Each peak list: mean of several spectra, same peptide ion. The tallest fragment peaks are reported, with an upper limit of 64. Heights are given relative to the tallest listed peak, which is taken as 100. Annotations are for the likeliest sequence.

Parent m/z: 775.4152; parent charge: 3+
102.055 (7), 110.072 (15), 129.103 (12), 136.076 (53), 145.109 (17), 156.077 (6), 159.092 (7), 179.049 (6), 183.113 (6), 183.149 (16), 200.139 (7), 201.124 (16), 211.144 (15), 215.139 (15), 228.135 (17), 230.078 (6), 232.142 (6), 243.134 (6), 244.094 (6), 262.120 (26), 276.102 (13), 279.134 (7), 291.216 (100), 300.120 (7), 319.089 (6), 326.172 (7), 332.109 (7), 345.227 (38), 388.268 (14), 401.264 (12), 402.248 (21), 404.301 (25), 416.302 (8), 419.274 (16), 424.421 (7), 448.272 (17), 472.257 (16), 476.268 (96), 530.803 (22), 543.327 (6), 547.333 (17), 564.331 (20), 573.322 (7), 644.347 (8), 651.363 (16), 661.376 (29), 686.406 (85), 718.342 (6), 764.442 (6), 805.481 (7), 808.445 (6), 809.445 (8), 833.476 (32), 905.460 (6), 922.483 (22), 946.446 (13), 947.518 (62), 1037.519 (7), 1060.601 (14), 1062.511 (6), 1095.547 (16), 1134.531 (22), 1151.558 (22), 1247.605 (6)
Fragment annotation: y(1) +K[iTRAQ4plex] (291.216), y(2) +Q (419.274), y(3) +Q (547.333), y(4) +N (661.376), y(5) +F (808.445), y(6) +N (922.483), y(7) +D (1037.519), y(8) +N (1151.558), b(1) +[iTRAQ4plex]-S (232.142), b(2) +I (345.227), b(3) +M (476.268), b(4) +P (573.322), b(5) +L (686.406), b(6) +F (833.476), b(7) +N (947.518), b(8) +L (1060.601), y(2)-H2O (401.264), y(2)-NH3 (402.248), y(4)-NH3 (644.347), y(6)-NH3 (905.460), y(8)-NH3 (1134.531), y(9)-NH3 (1247.605), a(3) (448.272), a(6) (805.481), internal PL-CO (183.149), internal NL-CO (200.139), internal PL (211.144), internal NL (228.135), internal ND (230.078), internal FN (262.120), internal PLFN (472.257), whole tag (145.109)
Possible peptides:
  [iTRAQ4plex]-SIMPLFNLLNDNFNQQK[iTRAQ4plex] | confident
Molecular formula: C99[13C]6H166N26[15N]2O29S | Monoisotopic mass: 2323.2238 Da | Share of listed intensity explained: 68%

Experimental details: Sample source (organism): Plasmodium falciparum. Which fragmentation method? HCD.